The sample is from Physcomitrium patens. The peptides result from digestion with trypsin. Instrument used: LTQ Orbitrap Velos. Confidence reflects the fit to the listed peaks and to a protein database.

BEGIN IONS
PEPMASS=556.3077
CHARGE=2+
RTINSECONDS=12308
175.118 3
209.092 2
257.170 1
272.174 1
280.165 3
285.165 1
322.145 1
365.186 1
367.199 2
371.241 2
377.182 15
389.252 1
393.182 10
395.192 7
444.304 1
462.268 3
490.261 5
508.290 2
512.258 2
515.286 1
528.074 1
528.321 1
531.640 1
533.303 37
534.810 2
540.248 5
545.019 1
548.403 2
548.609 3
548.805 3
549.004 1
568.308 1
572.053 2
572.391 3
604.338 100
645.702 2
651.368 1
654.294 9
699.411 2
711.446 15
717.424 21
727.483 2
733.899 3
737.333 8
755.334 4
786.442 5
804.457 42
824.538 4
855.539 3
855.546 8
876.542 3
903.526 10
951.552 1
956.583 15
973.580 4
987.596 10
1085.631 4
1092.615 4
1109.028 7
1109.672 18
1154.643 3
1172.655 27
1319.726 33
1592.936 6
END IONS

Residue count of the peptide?
The peptide has 11 residues.

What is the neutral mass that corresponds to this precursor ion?
Neutral mass = 2 × (m/z − 1.00728) = 1110.601 Da.

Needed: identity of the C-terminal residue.
Arginine [R].

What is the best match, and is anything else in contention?
(pyro)-QPVSLAGSTLR
Conf.: firm, 99%

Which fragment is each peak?
- 175.118: y1
- 209.092: b2
- 280.165: a3
- 367.199: a4
- 371.241: y3-H2O
- 377.182: b4-H2O
- 389.252: y3
- 395.192: b4
- 490.261: b5-H2O
- 533.303: y5
- 604.338: y6
- 699.411: y7-H2O
- 717.424: y7
- 786.442: y8-H2O
- 804.457: y8
- 903.526: y9